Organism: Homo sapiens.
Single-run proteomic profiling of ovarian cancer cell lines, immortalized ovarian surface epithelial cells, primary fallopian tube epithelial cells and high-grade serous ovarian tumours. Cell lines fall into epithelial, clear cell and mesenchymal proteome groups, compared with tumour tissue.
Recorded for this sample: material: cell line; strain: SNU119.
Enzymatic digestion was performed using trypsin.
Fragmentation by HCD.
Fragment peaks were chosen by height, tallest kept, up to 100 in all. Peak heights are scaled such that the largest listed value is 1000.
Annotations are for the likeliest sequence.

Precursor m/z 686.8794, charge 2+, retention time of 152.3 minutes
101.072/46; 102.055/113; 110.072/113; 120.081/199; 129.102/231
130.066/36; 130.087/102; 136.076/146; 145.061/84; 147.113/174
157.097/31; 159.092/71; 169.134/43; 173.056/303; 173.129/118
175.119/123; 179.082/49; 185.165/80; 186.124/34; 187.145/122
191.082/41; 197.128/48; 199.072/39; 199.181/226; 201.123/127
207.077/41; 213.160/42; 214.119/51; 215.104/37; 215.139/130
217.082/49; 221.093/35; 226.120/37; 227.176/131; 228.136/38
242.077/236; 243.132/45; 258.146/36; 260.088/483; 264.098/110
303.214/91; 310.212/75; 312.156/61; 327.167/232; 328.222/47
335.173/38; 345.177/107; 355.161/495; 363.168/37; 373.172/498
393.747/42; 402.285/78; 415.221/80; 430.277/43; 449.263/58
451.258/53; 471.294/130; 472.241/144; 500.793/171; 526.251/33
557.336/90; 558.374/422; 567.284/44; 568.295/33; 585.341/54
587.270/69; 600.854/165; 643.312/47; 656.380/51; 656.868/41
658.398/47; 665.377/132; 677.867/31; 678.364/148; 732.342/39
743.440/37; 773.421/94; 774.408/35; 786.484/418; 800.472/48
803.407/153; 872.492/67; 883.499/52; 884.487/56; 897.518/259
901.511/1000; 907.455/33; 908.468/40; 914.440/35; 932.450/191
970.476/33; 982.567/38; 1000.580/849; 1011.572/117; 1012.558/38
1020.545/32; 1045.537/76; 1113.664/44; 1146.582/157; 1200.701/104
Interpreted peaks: 147.113 -> y1 +K; 303.214 -> y2 +R; 402.285 -> y3 +V; 558.374 -> y5 +GV; 786.484 -> y7 +VE; 393.747 -> y7^2; 901.511 -> y8 +D; 451.258 -> y8^2; 1000.580 -> y9 +V; 500.793 -> y9^2; 1113.664 -> y10 +I; 557.336 -> y10^2; 1200.701 -> y11 +S; 600.854 -> y11^2; 173.056 -> b1 +[Carbamyl]-E; 260.088 -> b2 +S; 373.172 -> b3 +I; 472.241 -> b4 +V; 587.270 -> b5 +D; 129.102 -> y1-H2O; 130.087 -> y1-NH3; 883.499 -> y8-H2O; 884.487 -> y8-NH3; 982.567 -> y9-H2O; 242.077 -> b2-H2O; 355.161 -> b3-H2O; 145.061 -> a1; 345.177 -> a3; 677.867 -> p-H2O^2; 678.364 -> p-NH3^2; 157.097 -> int(GV); 173.129 -> int(SI-CO); 185.165 -> int(IV-CO); 201.123 -> int(SI); 213.160 -> int(IV); 215.104 -> int(VD); 415.221 -> int(SIVD); 102.055 -> imm. E
Proposed sequence: [Carbamyl]-ESIVDVEGVVRK
Posterior probability: 99%
PTMs: carbamylation on the N-terminus | Theoretical neutral mass: 1371.7358 Da | Precursor error: +6.2 ppm | Bonds covered: 9 of 11 | From protein: Aspartate--tRNA ligase, cytoplasmic (DARS1, P14868) | Species: Homo sapiens